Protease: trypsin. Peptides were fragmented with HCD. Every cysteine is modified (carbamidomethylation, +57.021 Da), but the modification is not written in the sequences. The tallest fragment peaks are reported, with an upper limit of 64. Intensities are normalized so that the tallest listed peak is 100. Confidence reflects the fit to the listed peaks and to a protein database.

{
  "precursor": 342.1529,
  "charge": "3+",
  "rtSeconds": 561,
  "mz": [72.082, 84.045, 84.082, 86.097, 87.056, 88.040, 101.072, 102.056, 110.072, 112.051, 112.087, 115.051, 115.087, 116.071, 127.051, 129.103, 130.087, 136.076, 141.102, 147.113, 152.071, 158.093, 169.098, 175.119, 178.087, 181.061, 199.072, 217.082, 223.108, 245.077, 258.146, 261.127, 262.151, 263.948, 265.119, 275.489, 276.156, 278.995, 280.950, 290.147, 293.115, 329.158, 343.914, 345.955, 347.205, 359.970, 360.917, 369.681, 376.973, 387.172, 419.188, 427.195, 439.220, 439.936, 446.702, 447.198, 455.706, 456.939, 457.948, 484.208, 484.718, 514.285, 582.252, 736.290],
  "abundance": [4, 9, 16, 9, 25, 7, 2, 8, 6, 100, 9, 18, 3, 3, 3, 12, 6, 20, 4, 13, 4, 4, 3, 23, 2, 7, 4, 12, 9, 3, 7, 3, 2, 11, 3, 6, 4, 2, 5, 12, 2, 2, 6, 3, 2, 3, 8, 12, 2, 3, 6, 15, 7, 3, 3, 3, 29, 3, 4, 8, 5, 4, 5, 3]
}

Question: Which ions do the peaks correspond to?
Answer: 175.119 y1 +R; 290.147 y2 +D; 419.188 y3 +E; 582.252 y4 +Y; 369.681 y5++ +R; 427.195 y6++ +D; 455.706 y7++ +G; 115.051 b2 +GG; 158.093 y1-NH3; 446.702 y7-H2O++; 87.056 a2; 329.158 int. GDR; 84.045 imm. E-H2O; 88.040 imm. D; 102.056 imm. E; 112.087 imm. R-NH3; 136.076 imm. Y

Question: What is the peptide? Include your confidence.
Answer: GGGDRYEDR, probability 99%

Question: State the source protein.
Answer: Eukaryotic translation initiation factor 4B (EIF4B, P23588), residues 293 to 301.